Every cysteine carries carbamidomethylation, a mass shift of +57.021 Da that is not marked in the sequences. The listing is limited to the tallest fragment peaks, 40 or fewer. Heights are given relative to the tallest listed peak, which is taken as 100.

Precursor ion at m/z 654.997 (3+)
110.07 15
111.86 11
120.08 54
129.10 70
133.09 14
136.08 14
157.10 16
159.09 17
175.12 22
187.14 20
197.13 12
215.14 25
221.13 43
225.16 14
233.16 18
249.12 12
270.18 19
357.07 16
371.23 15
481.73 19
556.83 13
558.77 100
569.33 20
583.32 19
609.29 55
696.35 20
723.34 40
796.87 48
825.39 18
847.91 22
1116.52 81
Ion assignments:
y10(2+)	558.77
y10	1116.52
a2	129.10
y11(2+)	609.29
immonium F	120.08
y14(2+)	796.87
internal-TF-CO	221.13
y13(2+)	723.34
internal-IT	215.14
y1	175.12
y6	696.35
internal-IT-CO	187.14
y8(2+)	481.73
b3	270.18
y7	825.39
b2	157.10
immonium H	110.07
b4	371.23
internal-IT-H2O	197.13
internal-TF	249.12
Call: GVITFLDTPGHEAFTAMR
Assignment confidence: 99%
Explained intensity: 80% | Bonds covered: 10 of 17 | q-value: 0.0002 | Neutral mass: 1961.969 Da

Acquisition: The enzyme used for digestion was trypsin. The mass spectrometer used was Q Exactive HF, with HCD as the fragmentation method.